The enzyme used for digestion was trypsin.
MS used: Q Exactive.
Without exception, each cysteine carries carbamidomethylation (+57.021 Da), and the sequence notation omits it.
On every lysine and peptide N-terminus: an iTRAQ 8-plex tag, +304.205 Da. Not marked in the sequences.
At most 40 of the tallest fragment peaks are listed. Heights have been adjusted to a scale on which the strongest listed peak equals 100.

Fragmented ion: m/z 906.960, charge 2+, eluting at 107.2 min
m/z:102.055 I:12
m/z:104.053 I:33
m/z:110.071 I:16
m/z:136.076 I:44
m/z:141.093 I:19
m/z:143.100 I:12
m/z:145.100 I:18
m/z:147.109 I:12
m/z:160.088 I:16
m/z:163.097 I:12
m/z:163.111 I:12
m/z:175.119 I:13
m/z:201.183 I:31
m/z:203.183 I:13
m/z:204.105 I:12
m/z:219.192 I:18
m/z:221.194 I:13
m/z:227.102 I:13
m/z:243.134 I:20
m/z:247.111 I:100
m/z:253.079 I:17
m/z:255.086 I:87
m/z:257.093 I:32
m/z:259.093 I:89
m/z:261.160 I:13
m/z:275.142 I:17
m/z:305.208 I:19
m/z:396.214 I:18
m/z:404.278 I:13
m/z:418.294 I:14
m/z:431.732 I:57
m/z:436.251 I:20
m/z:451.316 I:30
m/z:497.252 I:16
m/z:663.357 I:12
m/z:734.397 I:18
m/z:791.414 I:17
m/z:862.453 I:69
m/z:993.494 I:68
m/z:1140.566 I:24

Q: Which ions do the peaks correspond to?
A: 247.111 (y2 +PM); 663.357 (b4); 734.397 (b5 +A); 791.414 (b6 +G); 862.453 (b7 +A); 993.494 (b8 +M); 1140.566 (b9 +F); 102.055 (imm E); 104.053 (imm M)

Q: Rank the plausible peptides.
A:
1. GTEAAGAMFLEAIPM (almost certain, 99%)

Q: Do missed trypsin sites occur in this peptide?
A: Count: 0.

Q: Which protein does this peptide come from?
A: Alpha-1-antitrypsin (SERPINA1, P01009), residues 368 to 382.

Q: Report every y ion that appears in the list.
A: y2.